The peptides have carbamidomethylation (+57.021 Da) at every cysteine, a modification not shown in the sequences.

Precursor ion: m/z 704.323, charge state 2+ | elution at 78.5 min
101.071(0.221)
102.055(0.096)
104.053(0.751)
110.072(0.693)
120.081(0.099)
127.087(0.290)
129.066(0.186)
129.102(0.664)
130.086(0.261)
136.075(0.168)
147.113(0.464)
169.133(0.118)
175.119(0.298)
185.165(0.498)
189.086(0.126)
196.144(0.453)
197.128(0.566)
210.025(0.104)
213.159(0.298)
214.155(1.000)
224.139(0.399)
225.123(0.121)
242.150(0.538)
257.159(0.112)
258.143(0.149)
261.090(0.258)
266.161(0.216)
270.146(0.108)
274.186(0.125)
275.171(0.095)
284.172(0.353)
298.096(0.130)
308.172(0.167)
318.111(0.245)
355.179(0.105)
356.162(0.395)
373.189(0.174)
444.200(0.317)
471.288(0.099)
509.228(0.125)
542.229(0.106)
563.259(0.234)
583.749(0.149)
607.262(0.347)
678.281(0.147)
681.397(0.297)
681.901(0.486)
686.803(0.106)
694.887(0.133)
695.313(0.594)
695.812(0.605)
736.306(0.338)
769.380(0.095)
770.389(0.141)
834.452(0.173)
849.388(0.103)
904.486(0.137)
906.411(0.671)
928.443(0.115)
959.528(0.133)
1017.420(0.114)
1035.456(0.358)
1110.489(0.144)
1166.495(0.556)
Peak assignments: 147.113 -> y1 +K, 284.172 -> y2 +H, 444.200 -> y3 +C, 607.262 -> y4 +Y, 736.306 -> y5 +E, 849.388 -> y6 +L, 906.411 -> y7 +G, 1035.456 -> y8 +E, 1166.495 -> y9 +M, 583.749 -> y9++, 242.150 -> b2 +QL, 373.189 -> b3 +M, 129.102 -> y1-H2O, 130.086 -> y1-NH3, 266.161 -> y2-H2O, 509.228 -> y8-H2O++, 224.139 -> b2-H2O, 225.123 -> b2-NH3, 355.179 -> b3-H2O, 356.162 -> b3-NH3, 542.229 -> b5-NH3, 101.071 -> a1, 214.155 -> a2, 695.313 -> precursor-H2O++, 695.812 -> precursor-NH3++, 261.090 -> int. ME, 298.096 -> int. CH, 318.111 -> int. MEG, 102.055 -> imm E, 104.053 -> imm M, 110.072 -> imm H, 136.075 -> imm Y
Proposed peptide: QLMEGLEYCHK [0.99]
Modifications: only the fixed ones
Matched intensity: 64%
Protein: Cyclin-dependent kinase 12 (CDK12, Q9NYV4)
Measured neutral mass: 1406.631 Da

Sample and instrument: The origin of the sample is Homo sapiens. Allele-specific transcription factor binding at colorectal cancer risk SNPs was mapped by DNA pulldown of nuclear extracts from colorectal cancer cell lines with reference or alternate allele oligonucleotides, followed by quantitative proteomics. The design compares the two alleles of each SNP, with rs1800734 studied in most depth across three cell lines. Conditions of this sample: strain: LoVo. Peptides were generated by digestion with trypsin. The fragments were produced by HCD.